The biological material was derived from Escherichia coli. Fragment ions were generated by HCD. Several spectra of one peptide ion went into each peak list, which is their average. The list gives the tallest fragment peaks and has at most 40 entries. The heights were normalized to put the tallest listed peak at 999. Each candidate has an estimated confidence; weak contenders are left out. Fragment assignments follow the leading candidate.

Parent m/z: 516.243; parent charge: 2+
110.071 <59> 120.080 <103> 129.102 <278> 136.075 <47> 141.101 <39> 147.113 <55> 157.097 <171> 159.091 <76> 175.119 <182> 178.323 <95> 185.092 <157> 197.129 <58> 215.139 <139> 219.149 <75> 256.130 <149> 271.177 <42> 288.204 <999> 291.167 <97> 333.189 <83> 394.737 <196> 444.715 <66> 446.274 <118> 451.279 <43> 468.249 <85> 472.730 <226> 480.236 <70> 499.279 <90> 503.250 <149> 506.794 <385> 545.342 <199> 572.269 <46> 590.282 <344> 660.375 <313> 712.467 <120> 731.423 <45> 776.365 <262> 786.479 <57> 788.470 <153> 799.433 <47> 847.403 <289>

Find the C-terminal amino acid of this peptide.
K = lysine.

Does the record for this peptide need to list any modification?
Nope.

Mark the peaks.
129.102 → y1-H2O
147.113 → y1
157.097 → a2
159.091 → immonium W
185.092 → b2
256.130 → b3
291.167 → y3
472.730 → y9^2+
503.250 → y5
572.269 → y6-H2O
590.282 → y6
776.365 → y7
847.403 → y8

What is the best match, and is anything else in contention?
SPAWSPDGSK
Probability correct: 0.99

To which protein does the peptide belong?
Tol-Pal system protein TolB (tolB, P0A855), residues 204 to 213.

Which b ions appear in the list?
b2 and b3.